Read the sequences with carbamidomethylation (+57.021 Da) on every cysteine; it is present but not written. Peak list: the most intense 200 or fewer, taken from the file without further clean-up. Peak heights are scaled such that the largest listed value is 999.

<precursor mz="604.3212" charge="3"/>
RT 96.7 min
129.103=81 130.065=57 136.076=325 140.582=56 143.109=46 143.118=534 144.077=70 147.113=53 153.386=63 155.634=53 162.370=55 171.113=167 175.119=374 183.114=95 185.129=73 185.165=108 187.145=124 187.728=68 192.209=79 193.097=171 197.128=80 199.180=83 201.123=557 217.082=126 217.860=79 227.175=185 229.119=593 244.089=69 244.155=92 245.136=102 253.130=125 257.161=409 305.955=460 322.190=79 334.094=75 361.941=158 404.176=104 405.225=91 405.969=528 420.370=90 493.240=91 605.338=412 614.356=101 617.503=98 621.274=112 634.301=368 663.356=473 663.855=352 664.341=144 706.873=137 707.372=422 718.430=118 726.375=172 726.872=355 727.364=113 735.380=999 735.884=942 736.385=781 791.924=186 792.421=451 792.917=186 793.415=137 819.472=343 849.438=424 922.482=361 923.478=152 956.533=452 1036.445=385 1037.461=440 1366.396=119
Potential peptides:
- LDLGSGPSQHTLTVMVR (confidence 99%)
Modified residues: none
Intensity explained: 53%
From protein: Protocadherin Fat 2 (FAT2, Q9NYQ8)
Protein positions: 1512-1528
Species: Homo sapiens
Observed mass: 1809.942 Da
What each peak is:
143.118 → LG-CO internal
171.113 → LG internal
175.119 → y1
201.123 → a2
229.119 → b2
257.161 → y2-NH3
405.225 → y3
663.356 → y12 2+
663.855 → y12 2+ 13C
664.341 → PSQHTL internal
706.873 → y13 2+
718.430 → y6
726.375 → y14-H2O 2+
726.872 → y14-NH3 2+
727.364 → b8
735.380 → y14 2+
735.884 → y14 2+ 13C
736.385 → y14 2+ 13C2
791.924 → y15 2+
819.472 → y7
849.438 → y16 2+
956.533 → y8

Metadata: The sample comes from Homo sapiens. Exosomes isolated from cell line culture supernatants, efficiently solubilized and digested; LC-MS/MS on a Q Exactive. Recorded for this sample: strain: OVCAR3; material: exosomes from cell culture; health: epithelial ovarian cancer; method: Q Exactive LC-MS/MS. Proteins were subjected to digestion with trypsin. Fragmentation by HCD.